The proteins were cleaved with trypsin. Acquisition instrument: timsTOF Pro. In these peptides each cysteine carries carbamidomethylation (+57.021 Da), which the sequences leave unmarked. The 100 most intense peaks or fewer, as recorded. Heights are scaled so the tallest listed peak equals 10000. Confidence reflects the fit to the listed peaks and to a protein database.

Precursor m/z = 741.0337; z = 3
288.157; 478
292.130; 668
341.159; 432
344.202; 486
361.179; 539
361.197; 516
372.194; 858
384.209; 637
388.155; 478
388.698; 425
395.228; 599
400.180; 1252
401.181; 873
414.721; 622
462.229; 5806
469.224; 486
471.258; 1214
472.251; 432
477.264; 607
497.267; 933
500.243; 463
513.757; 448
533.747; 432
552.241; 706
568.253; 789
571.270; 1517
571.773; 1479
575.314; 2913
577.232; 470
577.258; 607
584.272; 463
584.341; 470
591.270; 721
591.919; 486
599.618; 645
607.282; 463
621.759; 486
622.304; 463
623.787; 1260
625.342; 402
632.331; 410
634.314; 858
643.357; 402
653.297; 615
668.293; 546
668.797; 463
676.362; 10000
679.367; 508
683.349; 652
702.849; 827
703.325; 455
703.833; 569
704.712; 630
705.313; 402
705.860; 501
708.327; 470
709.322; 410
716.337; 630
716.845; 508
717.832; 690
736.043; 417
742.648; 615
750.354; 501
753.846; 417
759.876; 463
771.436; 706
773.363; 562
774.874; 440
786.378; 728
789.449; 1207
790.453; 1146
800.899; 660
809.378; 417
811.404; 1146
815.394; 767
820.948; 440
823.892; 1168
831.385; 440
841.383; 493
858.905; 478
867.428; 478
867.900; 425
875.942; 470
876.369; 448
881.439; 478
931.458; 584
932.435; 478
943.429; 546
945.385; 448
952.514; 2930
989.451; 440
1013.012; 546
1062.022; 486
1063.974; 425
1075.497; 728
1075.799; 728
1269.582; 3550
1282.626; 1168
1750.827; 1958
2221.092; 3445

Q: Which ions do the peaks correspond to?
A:
y5²⁺: 288.157
internal-GAY: 292.130
internal-PGW: 341.159
y3: 361.179
y7²⁺: 395.228
y4: 462.229
b5: 471.258
b10²⁺: 513.757
b11²⁺: 571.270
b11²⁺ iso1: 571.773
y5: 575.314
b12-NH3²⁺: 591.270
b7: 625.342
y6: 676.362
y13²⁺: 705.860
b14-NH3²⁺: 708.327
y7-H2O: 771.436
b15²⁺: 773.363
y7: 789.449
y7 iso1: 790.453
b8: 811.404
b16-NH3²⁺: 815.394
b16²⁺: 823.892
y18-NH3²⁺: 931.458
y8: 952.514
b13: 1269.582
y12: 1282.626
y16: 1750.827
precursor: 2221.092

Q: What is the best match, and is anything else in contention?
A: VKDGAPGWQSDGAYLTITGER
Confidence in the match: very strong

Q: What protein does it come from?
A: AcrB-family cation/multidrug efflux pump (CCNA_02809, A0A0H3CBK5), residues 156 to 176.